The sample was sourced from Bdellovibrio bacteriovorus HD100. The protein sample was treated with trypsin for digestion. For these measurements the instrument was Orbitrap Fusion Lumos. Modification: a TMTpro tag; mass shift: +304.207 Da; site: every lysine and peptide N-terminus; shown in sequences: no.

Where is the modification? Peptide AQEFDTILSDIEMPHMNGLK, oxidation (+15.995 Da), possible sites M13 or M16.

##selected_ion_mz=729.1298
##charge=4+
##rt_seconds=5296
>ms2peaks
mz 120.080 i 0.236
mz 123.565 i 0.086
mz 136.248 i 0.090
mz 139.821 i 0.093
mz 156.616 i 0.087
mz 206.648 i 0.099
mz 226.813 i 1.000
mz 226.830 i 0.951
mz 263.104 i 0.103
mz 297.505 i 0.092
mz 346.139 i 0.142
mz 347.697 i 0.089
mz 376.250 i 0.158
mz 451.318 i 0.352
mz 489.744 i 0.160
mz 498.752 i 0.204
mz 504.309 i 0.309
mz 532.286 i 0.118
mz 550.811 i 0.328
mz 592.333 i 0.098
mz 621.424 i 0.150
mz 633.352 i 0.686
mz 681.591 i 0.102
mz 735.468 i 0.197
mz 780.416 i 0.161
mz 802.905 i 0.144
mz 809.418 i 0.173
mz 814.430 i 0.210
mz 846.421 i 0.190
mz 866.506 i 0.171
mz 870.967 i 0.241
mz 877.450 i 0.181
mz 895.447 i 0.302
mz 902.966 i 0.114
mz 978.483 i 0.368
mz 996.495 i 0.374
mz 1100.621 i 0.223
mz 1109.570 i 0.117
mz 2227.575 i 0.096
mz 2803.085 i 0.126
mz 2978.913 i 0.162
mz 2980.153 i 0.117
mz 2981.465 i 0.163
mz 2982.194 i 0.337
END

y7++ at 550.811, y5 at 866.506 and y7 at 1100.621: consistent with M13, not with M16. The answer is M13, corresponding to AQEFDTILSDIEM[Oxidation]PHMNGLK.

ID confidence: 99%
Explained peaks: y1 451.318, y3 621.424, y4 735.468, y5 866.506, y7 1100.621, y7++ 550.811, y11++ 802.905, y12++ 846.421, y13++ 902.966, b1 376.250, b2 504.309, b3 633.352, b4 780.416, b5 895.447, b6 996.495, b7 1109.570, y13-CH4SO++ 870.967, b6-H2O 978.483, internal FD 263.104, immonium F 120.080